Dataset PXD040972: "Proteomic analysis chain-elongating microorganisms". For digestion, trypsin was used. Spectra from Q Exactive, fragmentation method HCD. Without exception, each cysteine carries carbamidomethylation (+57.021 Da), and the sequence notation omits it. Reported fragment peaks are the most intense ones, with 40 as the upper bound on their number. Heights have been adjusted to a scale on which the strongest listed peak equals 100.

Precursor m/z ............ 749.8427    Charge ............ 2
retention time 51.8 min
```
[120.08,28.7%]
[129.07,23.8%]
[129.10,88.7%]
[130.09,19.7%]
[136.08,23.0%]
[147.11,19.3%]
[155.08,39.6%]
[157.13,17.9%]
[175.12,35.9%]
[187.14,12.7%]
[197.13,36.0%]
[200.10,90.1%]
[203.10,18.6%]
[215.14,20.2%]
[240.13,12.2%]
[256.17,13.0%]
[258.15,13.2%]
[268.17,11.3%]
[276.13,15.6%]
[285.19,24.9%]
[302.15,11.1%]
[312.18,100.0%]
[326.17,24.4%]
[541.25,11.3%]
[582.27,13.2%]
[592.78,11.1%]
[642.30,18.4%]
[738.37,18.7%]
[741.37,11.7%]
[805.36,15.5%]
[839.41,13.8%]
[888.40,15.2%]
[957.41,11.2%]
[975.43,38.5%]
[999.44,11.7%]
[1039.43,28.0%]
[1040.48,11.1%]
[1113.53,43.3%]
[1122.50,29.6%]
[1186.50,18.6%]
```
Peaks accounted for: 175.12 y_1 +R, 312.18 y_2 +H, 541.25 y_4 +ND, 642.30 y_5 +T, 805.36 y_6 +Y, 1039.43 y_8 +SM[Oxidation], 1186.50 y_9 +F, 129.07 b_2 +GA, 200.10 b_3 +A, 888.40 y_7-CH4SO, 975.43 y_8-CH4SO, 1122.50 y_9-CH4SO, 256.17 internal AAL, 120.08 F immonium, 136.08 Y immonium
Likeliest peptide: GAALFSM[Oxidation]YTNDHR
Match probability: 0.99
Modified residues: oxidation on M7
Chemical formula: C64H95N19O21S
Calculated mass: 1497.6671 Da
Error: +2.5 ppm
Share of listed intensity explained: 48%
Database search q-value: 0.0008
Neutral mass: 1497.671 Da
Order not fixed by the main ion series: G1-A2, S6-M7, N10-D11